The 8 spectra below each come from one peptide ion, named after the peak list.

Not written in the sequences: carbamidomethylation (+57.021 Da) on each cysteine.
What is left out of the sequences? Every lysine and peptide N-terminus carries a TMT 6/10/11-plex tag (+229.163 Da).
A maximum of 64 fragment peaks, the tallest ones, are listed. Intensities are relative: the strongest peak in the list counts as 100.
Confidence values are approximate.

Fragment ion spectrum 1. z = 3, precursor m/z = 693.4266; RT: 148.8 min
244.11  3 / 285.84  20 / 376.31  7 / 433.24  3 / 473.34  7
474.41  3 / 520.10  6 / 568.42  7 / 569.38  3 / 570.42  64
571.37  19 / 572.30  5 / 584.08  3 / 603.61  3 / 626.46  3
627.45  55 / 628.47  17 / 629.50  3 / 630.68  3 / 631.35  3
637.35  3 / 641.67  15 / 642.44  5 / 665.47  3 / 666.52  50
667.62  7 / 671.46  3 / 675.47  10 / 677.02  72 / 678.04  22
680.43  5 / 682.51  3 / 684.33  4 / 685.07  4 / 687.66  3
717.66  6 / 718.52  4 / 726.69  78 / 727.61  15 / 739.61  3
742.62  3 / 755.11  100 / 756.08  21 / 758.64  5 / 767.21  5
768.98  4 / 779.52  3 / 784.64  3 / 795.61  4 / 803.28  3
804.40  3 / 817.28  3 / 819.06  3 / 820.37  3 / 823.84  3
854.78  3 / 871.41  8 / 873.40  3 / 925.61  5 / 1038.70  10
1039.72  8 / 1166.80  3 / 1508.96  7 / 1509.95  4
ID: ILGIIDAIQDAVGPPK
Certainty: 99%
Not ruled out: none
Peak labels:
244.11  3 <?> / 285.84  20 <y3²⁺> / 376.31  7 <y1> / 433.24  3 <?> / 473.34  7 <y2>
474.41  3 <y2 iso1> / 520.10  6 <b8²⁺> / 568.42  7 <?> / 569.38  3 <?> / 570.42  64 <y3>
571.37  19 <y3 iso1> / 572.30  5 <?> / 584.08  3 <b9²⁺> / 603.61  3 <?> / 626.46  3 <b4>
627.45  55 <y4> / 628.47  17 <y4 iso1> / 629.50  3 <?> / 630.68  3 <?> / 631.35  3 <?>
637.35  3 <?> / 641.67  15 <b10²⁺> / 642.44  5 <?> / 665.47  3 <?> / 666.52  50 <?>
667.62  7 <?> / 671.46  3 <?> / 675.47  10 <?> / 677.02  72 <b11²⁺> / 678.04  22 <?>
680.43  5 <?> / 682.51  3 <?> / 684.33  4 <?> / 685.07  4 <?> / 687.66  3 <?>
717.66  6 <?> / 718.52  4 <?> / 726.69  78 <b12²⁺ or y5> / 727.61  15 <?> / 739.61  3 <b5>
742.62  3 <?> / 755.11  100 <b13²⁺> / 756.08  21 <?> / 758.64  5 <?> / 767.21  5 <?>
768.98  4 <?> / 779.52  3 <y6-H2O> / 784.64  3 <?> / 795.61  4 <?> / 803.28  3 <?>
804.40  3 <?> / 817.28  3 <?> / 819.06  3 <?> / 820.37  3 <?> / 823.84  3 <?>
854.78  3 <?> / 871.41  8 <?> / 873.40  3 <?> / 925.61  5 <b7> / 1038.70  10 <b8>
1039.72  8 <b8 iso1> / 1166.80  3 <b9> / 1508.96  7 <b13> / 1509.95  4 <b13 iso1>

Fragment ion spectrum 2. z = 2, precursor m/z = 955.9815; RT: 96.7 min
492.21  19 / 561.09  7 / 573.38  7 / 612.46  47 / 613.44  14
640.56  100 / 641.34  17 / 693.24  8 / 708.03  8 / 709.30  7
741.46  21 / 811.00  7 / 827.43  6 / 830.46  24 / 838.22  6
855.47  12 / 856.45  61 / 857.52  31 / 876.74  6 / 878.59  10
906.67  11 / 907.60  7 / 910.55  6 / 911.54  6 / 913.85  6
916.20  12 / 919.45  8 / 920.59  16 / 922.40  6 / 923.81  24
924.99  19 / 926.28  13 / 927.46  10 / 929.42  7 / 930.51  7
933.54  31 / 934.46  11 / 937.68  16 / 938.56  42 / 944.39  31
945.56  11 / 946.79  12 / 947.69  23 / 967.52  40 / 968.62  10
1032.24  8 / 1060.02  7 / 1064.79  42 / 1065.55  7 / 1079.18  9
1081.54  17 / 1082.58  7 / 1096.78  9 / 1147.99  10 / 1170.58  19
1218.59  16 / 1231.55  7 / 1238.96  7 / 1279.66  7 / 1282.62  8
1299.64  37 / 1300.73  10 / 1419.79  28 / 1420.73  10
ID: FDSNHNPEEPNIIR
Certainty: 90%
Not ruled out: none
Peak labels:
492.21  19 <b2> / 561.09  7 <?> / 573.38  7 <?> / 612.46  47 <y5> / 613.44  14 <y5 iso1>
640.56  100 <?> / 641.34  17 <?> / 693.24  8 <b4> / 708.03  8 <?> / 709.30  7 <?>
741.46  21 <y6> / 811.00  7 <?> / 827.43  6 <?> / 830.46  24 <b5> / 838.22  6 <?>
855.47  12 <?> / 856.45  61 <?> / 857.52  31 <?> / 876.74  6 <?> / 878.59  10 <?>
906.67  11 <?> / 907.60  7 <?> / 910.55  6 <?> / 911.54  6 <?> / 913.85  6 <?>
916.20  12 <?> / 919.45  8 <?> / 920.59  16 <?> / 922.40  6 <?> / 923.81  24 <?>
924.99  19 <?> / 926.28  13 <?> / 927.46  10 <?> / 929.42  7 <?> / 930.51  7 <?>
933.54  31 <?> / 934.46  11 <?> / 937.68  16 <?> / 938.56  42 <?> / 944.39  31 <b6>
945.56  11 <b6 iso1> / 946.79  12 <?> / 947.69  23 <?> / 967.52  40 <y8> / 968.62  10 <y8 iso1>
1032.24  8 <?> / 1060.02  7 <?> / 1064.79  42 <?> / 1065.55  7 <?> / 1079.18  9 <?>
1081.54  17 <y9> / 1082.58  7 <y9 iso1> / 1096.78  9 <?> / 1147.99  10 <?> / 1170.58  19 <b8>
1218.59  16 <y10> / 1231.55  7 <?> / 1238.96  7 <?> / 1279.66  7 <?> / 1282.62  8 <b9-NH3>
1299.64  37 <b9> / 1300.73  10 <b9 iso1> / 1419.79  28 <y12> / 1420.73  10 <y12 iso1>

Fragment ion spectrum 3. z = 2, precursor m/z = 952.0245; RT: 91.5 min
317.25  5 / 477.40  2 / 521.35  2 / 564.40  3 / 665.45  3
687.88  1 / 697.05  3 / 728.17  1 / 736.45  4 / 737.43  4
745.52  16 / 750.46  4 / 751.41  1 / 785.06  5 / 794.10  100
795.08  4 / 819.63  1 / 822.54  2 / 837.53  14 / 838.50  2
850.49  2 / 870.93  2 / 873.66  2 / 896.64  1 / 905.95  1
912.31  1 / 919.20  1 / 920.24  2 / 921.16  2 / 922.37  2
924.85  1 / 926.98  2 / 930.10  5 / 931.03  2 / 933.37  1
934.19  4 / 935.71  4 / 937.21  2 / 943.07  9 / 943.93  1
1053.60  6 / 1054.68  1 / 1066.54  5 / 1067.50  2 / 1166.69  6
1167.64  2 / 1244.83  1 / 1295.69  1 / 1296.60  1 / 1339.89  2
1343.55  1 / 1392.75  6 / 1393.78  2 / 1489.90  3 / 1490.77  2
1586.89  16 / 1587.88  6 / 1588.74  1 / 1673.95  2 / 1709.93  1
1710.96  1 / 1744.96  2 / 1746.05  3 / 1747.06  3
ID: SPPPELTDTATSTK
Certainty: 99%
Not ruled out: none
Peak labels:
317.25  5 <b1> / 477.40  2 <y2> / 521.35  2 <?> / 564.40  3 <y3> / 665.45  3 <y4>
687.88  1 <?> / 697.05  3 <y11²⁺> / 728.17  1 <?> / 736.45  4 <y5> / 737.43  4 <b5>
745.52  16 <y12²⁺> / 750.46  4 <?> / 751.41  1 <?> / 785.06  5 <y13-H2O²⁺> / 794.10  100 <y13²⁺>
795.08  4 <?> / 819.63  1 <?> / 822.54  2 <?> / 837.53  14 <y6> / 838.50  2 <y6 iso1>
850.49  2 <b6> / 870.93  2 <?> / 873.66  2 <?> / 896.64  1 <?> / 905.95  1 <?>
912.31  1 <?> / 919.20  1 <?> / 920.24  2 <?> / 921.16  2 <?> / 922.37  2 <?>
924.85  1 <?> / 926.98  2 <?> / 930.10  5 <?> / 931.03  2 <?> / 933.37  1 <?>
934.19  4 <?> / 935.71  4 <?> / 937.21  2 <?> / 943.07  9 <p-H2O²⁺> / 943.93  1 <?>
1053.60  6 <y8> / 1054.68  1 <y8 iso1> / 1066.54  5 <b8> / 1067.50  2 <b8 iso1> / 1166.69  6 <y9>
1167.64  2 <?> / 1244.83  1 <?> / 1295.69  1 <?> / 1296.60  1 <?> / 1339.89  2 <?>
1343.55  1 <?> / 1392.75  6 <y11> / 1393.78  2 <y11 iso1> / 1489.90  3 <y12> / 1490.77  2 <y12 iso1>
1586.89  16 <y13> / 1587.88  6 <y13 iso1> / 1588.74  1 <?> / 1673.95  2 <?> / 1709.93  1 <?>
1710.96  1 <?> / 1744.96  2 <?> / 1746.05  3 <?> / 1747.06  3 <?>

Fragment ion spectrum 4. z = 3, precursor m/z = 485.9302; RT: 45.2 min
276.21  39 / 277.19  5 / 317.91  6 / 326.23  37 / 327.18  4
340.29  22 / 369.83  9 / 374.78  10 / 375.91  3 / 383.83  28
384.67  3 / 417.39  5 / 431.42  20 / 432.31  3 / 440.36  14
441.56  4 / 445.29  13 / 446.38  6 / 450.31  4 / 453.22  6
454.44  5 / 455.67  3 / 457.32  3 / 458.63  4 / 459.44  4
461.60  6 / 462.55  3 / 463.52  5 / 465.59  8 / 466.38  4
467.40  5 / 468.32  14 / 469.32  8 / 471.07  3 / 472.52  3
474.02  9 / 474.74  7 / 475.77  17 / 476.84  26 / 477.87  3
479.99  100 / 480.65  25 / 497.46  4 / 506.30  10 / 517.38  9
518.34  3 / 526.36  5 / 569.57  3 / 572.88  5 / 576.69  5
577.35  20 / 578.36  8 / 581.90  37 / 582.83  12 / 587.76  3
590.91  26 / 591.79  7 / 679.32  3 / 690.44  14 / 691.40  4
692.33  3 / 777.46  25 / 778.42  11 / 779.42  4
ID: SQPHSLATETR
Certainty: 99%
Not ruled out: none
Peak labels:
276.21  39 <y2> / 277.19  5 <?> / 317.91  6 <?> / 326.23  37 <?> / 327.18  4 <?>
340.29  22 <b4²⁺> / 369.83  9 <?> / 374.78  10 <b5-H2O²⁺ or y10-H2O³⁺> / 375.91  3 <?> / 383.83  28 <b5²⁺>
384.67  3 <?> / 417.39  5 <?> / 431.42  20 <b6-H2O²⁺> / 432.31  3 <?> / 440.36  14 <b6²⁺>
441.56  4 <?> / 445.29  13 <b2> / 446.38  6 <?> / 450.31  4 <?> / 453.22  6 <?>
454.44  5 <?> / 455.67  3 <?> / 457.32  3 <?> / 458.63  4 <?> / 459.44  4 <?>
461.60  6 <?> / 462.55  3 <?> / 463.52  5 <?> / 465.59  8 <?> / 466.38  4 <?>
467.40  5 <?> / 468.32  14 <?> / 469.32  8 <?> / 471.07  3 <?> / 472.52  3 <?>
474.02  9 <?> / 474.74  7 <?> / 475.77  17 <b7²⁺> / 476.84  26 <?> / 477.87  3 <?>
479.99  100 <p-H2O³⁺> / 480.65  25 <?> / 497.46  4 <?> / 506.30  10 <y4> / 517.38  9 <b8-H2O²⁺>
518.34  3 <?> / 526.36  5 <b8²⁺> / 569.57  3 <?> / 572.88  5 <?> / 576.69  5 <?>
577.35  20 <y5> / 578.36  8 <y5 iso1> / 581.90  37 <b9-H2O²⁺> / 582.83  12 <?> / 587.76  3 <?>
590.91  26 <b9²⁺> / 591.79  7 <?> / 679.32  3 <b4> / 690.44  14 <y6> / 691.40  4 <y6 iso1>
692.33  3 <?> / 777.46  25 <y7> / 778.42  11 <y7 iso1> / 779.42  4 <?>

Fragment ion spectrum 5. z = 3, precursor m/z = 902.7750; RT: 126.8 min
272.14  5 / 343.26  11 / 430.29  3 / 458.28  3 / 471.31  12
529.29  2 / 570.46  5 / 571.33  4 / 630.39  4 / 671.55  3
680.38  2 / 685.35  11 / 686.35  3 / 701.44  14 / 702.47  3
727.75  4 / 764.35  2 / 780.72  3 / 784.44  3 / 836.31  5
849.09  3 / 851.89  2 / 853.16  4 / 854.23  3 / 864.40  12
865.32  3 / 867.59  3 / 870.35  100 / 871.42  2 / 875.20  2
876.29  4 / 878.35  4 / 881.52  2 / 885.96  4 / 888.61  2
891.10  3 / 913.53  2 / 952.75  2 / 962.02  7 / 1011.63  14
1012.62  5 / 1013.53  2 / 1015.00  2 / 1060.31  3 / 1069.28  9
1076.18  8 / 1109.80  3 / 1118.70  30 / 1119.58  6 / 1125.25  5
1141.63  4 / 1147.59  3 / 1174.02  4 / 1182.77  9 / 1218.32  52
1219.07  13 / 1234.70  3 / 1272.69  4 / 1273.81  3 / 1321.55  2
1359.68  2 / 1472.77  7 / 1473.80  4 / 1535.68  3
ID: AEVTAPDVEMSLSSM[+15.9949]EVDVQAPR
Certainty: 99%
Not ruled out: none
Peak labels:
272.14  5 <y2> / 343.26  11 <y3> / 430.29  3 <b2> / 458.28  3 <?> / 471.31  12 <y4>
529.29  2 <b3> / 570.46  5 <y5> / 571.33  4 <?> / 630.39  4 <b4> / 671.55  3 <?>
680.38  2 <b11²⁺> / 685.35  11 <y6> / 686.35  3 <y6 iso1> / 701.44  14 <b5> / 702.47  3 <b5 iso1>
727.75  4 <?> / 764.35  2 <?> / 780.72  3 <?> / 784.44  3 <y7> / 836.31  5 <?>
849.09  3 <?> / 851.89  2 <?> / 853.16  4 <?> / 854.23  3 <?> / 864.40  12 <?>
865.32  3 <?> / 867.59  3 <?> / 870.35  100 <?> / 871.42  2 <?> / 875.20  2 <?>
876.29  4 <?> / 878.35  4 <?> / 881.52  2 <?> / 885.96  4 <?> / 888.61  2 <?>
891.10  3 <?> / 913.53  2 <?> / 952.75  2 <?> / 962.02  7 <b16²⁺> / 1011.63  14 <b17²⁺>
1012.62  5 <?> / 1013.53  2 <?> / 1015.00  2 <?> / 1060.31  3 <?> / 1069.28  9 <b18²⁺>
1076.18  8 <?> / 1109.80  3 <?> / 1118.70  30 <b19²⁺> / 1119.58  6 <?> / 1125.25  5 <?>
1141.63  4 <b9> / 1147.59  3 <y10> / 1174.02  4 <?> / 1182.77  9 <b20²⁺> / 1218.32  52 <b21²⁺>
1219.07  13 <?> / 1234.70  3 <y11> / 1272.69  4 <b10> / 1273.81  3 <b10 iso1> / 1321.55  2 <?>
1359.68  2 <b11> / 1472.77  7 <b12> / 1473.80  4 <b12 iso1> / 1535.68  3 <?>

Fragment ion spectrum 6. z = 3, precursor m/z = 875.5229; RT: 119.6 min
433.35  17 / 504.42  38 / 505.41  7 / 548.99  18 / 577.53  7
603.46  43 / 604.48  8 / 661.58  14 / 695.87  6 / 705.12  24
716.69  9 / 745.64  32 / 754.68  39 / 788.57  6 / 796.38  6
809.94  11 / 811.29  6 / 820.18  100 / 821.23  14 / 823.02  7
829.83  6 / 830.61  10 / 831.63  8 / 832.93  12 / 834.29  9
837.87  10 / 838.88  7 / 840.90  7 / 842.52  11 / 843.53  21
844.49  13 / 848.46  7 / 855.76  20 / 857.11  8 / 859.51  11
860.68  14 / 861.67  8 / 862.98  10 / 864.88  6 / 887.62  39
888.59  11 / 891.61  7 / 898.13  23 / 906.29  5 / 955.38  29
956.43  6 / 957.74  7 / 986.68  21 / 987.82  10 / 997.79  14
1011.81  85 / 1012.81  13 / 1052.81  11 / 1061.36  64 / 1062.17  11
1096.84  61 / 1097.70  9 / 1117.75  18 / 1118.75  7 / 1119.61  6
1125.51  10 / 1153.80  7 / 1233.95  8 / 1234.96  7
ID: QKQPGVGPASVMVGNLVAGK
Certainty: 99%
Not ruled out: none
Peak labels:
433.35  17 <y2> / 504.42  38 <y3> / 505.41  7 <y3 iso1> / 548.99  18 <b6²⁺> / 577.53  7 <b7²⁺>
603.46  43 <y4> / 604.48  8 <y4 iso1> / 661.58  14 <b9²⁺> / 695.87  6 <?> / 705.12  24 <b10²⁺>
716.69  9 <y5> / 745.64  32 <b11-H2O²⁺> / 754.68  39 <b11²⁺> / 788.57  6 <?> / 796.38  6 <?>
809.94  11 <?> / 811.29  6 <?> / 820.18  100 <b12²⁺> / 821.23  14 <?> / 823.02  7 <?>
829.83  6 <?> / 830.61  10 <y6> / 831.63  8 <?> / 832.93  12 <?> / 834.29  9 <?>
837.87  10 <?> / 838.88  7 <?> / 840.90  7 <?> / 842.52  11 <?> / 843.53  21 <?>
844.49  13 <?> / 848.46  7 <?> / 855.76  20 <?> / 857.11  8 <?> / 859.51  11 <?>
860.68  14 <b13-H2O²⁺> / 861.67  8 <?> / 862.98  10 <?> / 864.88  6 <?> / 887.62  39 <y7>
888.59  11 <y7 iso1> / 891.61  7 <y17²⁺> / 898.13  23 <b14²⁺> / 906.29  5 <?> / 955.38  29 <b15²⁺ or y18²⁺>
956.43  6 <?> / 957.74  7 <?> / 986.68  21 <y8> / 987.82  10 <y8 iso1> / 997.79  14 <b5>
1011.81  85 <b16²⁺> / 1012.81  13 <?> / 1052.81  11 <?> / 1061.36  64 <b17²⁺> / 1062.17  11 <?>
1096.84  61 <b18²⁺ or b6> / 1097.70  9 <?> / 1117.75  18 <y9> / 1118.75  7 <y9 iso1> / 1119.61  6 <?>
1125.51  10 <b19²⁺ or y19-H2O²⁺> / 1153.80  7 <b7> / 1233.95  8 <?> / 1234.96  7 <?>

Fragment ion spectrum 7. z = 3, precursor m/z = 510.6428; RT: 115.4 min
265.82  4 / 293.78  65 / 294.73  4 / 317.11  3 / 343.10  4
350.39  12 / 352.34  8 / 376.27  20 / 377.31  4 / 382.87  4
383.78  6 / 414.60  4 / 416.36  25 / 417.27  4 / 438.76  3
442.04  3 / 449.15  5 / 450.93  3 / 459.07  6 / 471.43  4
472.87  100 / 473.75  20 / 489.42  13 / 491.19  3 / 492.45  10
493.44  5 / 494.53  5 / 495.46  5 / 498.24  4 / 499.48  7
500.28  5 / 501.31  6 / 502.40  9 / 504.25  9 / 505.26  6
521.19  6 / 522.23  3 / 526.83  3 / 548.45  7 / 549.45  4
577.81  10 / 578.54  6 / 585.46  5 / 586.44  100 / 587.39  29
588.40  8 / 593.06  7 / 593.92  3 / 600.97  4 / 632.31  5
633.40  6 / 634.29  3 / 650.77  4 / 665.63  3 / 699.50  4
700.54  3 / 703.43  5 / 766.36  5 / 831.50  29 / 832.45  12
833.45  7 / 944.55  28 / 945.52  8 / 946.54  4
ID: ECIAQLPLK
Certainty: 99%
Not ruled out: none
Peak labels:
265.82  4 <?> / 293.78  65 <y3²⁺> / 294.73  4 <?> / 317.11  3 <?> / 343.10  4 <?>
350.39  12 <y4²⁺> / 352.34  8 <b4²⁺> / 376.27  20 <y1> / 377.31  4 <y1 iso1> / 382.87  4 <?>
383.78  6 <?> / 414.60  4 <?> / 416.36  25 <b5²⁺> / 417.27  4 <?> / 438.76  3 <?>
442.04  3 <?> / 449.15  5 <?> / 450.93  3 <?> / 459.07  6 <?> / 471.43  4 <y2-H2O>
472.87  100 <b6²⁺> / 473.75  20 <?> / 489.42  13 <y2> / 491.19  3 <?> / 492.45  10 <?>
493.44  5 <?> / 494.53  5 <?> / 495.46  5 <?> / 498.24  4 <?> / 499.48  7 <?>
500.28  5 <?> / 501.31  6 <b2-H2O> / 502.40  9 <?> / 504.25  9 <?> / 505.26  6 <?>
521.19  6 <?> / 522.23  3 <?> / 526.83  3 <?> / 548.45  7 <?> / 549.45  4 <?>
577.81  10 <?> / 578.54  6 <?> / 585.46  5 <?> / 586.44  100 <y3> / 587.39  29 <y3 iso1>
588.40  8 <?> / 593.06  7 <?> / 593.92  3 <?> / 600.97  4 <?> / 632.31  5 <b3>
633.40  6 <?> / 634.29  3 <?> / 650.77  4 <?> / 665.63  3 <?> / 699.50  4 <y4>
700.54  3 <?> / 703.43  5 <b4> / 766.36  5 <?> / 831.50  29 <b5> / 832.45  12 <b5 iso1>
833.45  7 <?> / 944.55  28 <b6> / 945.52  8 <b6 iso1> / 946.54  4 <?>

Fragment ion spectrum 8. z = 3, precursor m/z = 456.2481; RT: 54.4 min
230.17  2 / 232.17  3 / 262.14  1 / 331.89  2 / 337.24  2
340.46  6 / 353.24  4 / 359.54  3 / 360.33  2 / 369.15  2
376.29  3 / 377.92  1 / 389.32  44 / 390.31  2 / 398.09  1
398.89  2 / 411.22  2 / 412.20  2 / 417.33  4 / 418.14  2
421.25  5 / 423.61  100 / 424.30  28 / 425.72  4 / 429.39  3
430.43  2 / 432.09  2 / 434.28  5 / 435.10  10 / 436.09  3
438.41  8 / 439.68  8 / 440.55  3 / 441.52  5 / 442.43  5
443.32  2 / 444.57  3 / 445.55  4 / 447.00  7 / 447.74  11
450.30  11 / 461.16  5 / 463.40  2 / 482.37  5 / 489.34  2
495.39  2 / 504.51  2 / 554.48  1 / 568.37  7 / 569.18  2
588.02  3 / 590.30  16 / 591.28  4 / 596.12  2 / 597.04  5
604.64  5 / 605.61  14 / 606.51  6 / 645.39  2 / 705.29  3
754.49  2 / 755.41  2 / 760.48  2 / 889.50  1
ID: RIYDETQGR
Certainty: 99%
Not ruled out: none
Peak labels:
230.17  2 <?> / 232.17  3 <y2> / 262.14  1 <?> / 331.89  2 <?> / 337.24  2 <?>
340.46  6 <?> / 353.24  4 <y6²⁺> / 359.54  3 <?> / 360.33  2 <?> / 369.15  2 <?>
376.29  3 <?> / 377.92  1 <?> / 389.32  44 <b4²⁺> / 390.31  2 <?> / 398.09  1 <?>
398.89  2 <?> / 411.22  2 <?> / 412.20  2 <?> / 417.33  4 <?> / 418.14  2 <?>
421.25  5 <?> / 423.61  100 <?> / 424.30  28 <?> / 425.72  4 <?> / 429.39  3 <?>
430.43  2 <?> / 432.09  2 <?> / 434.28  5 <?> / 435.10  10 <y7²⁺> / 436.09  3 <?>
438.41  8 <?> / 439.68  8 <?> / 440.55  3 <?> / 441.52  5 <?> / 442.43  5 <?>
443.32  2 <?> / 444.57  3 <?> / 445.55  4 <?> / 447.00  7 <?> / 447.74  11 <?>
450.30  11 <p-H2O³⁺> / 461.16  5 <y4> / 463.40  2 <?> / 482.37  5 <?> / 489.34  2 <?>
495.39  2 <?> / 504.51  2 <?> / 554.48  1 <?> / 568.37  7 <b7²⁺> / 569.18  2 <?>
588.02  3 <?> / 590.30  16 <y5> / 591.28  4 <y5 iso1> / 596.12  2 <?> / 597.04  5 <?>
604.64  5 <?> / 605.61  14 <?> / 606.51  6 <?> / 645.39  2 <b3-NH3> / 705.29  3 <y6>
754.49  2 <?> / 755.41  2 <?> / 760.48  2 <?> / 889.50  1 <?>

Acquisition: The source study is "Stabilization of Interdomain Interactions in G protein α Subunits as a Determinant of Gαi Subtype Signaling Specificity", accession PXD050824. The sample material stems from Homo sapiens. The enzyme used for digestion was trypsin. The peptide ions were fragmented by CID; the mass spectrometer was Orbitrap Fusion. Fragments were measured at unit resolution, so match them within 0.5 m/z.